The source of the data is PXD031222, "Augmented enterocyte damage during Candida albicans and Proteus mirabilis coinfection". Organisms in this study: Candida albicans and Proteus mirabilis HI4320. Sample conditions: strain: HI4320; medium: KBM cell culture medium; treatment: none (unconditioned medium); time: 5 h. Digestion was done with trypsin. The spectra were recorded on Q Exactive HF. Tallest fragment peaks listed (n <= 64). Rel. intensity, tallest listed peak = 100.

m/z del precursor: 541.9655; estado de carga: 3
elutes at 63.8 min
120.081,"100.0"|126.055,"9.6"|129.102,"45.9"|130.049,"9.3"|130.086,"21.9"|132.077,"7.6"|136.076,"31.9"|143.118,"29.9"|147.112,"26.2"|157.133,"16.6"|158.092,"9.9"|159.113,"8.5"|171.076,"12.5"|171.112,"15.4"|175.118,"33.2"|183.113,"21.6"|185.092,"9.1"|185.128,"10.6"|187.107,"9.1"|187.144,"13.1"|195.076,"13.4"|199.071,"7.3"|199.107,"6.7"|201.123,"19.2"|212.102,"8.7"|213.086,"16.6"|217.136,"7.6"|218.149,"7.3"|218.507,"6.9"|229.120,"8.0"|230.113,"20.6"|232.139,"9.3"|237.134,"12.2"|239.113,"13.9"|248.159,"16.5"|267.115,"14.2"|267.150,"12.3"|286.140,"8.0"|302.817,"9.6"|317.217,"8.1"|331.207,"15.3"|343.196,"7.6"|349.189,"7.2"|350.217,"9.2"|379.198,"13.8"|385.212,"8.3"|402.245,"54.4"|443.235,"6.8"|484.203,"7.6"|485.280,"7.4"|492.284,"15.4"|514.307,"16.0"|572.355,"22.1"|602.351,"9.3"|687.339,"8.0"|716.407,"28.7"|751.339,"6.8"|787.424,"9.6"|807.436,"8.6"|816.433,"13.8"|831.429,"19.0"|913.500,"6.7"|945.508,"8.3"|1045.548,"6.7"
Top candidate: TQLVHTLN[Deamidated]GSGLAVGR
Assignment confidence: 99%
Alternatives: none in contention
Molecular formula: C69H118N22O23; Calculated mass: 1622.8740 Da; Mass error: +0.4 ppm; Explained intensity: 27%; Protein's organism: Proteus mirabilis; Measured neutral mass: 1622.875 Da
Identified fragments: 158.092 (y1-NH3); 175.118 (y1); 212.102 (b2-H2O); 213.086 (b2-NH3); 230.113 (b2); 232.139 (y2); 286.140 (LN[Deamidated]G internal); 331.207 (y3); 343.196 (b3); 350.217 (LVH internal); 402.245 (y4); 572.355 (y6); 716.407 (y8); 831.429 (y9)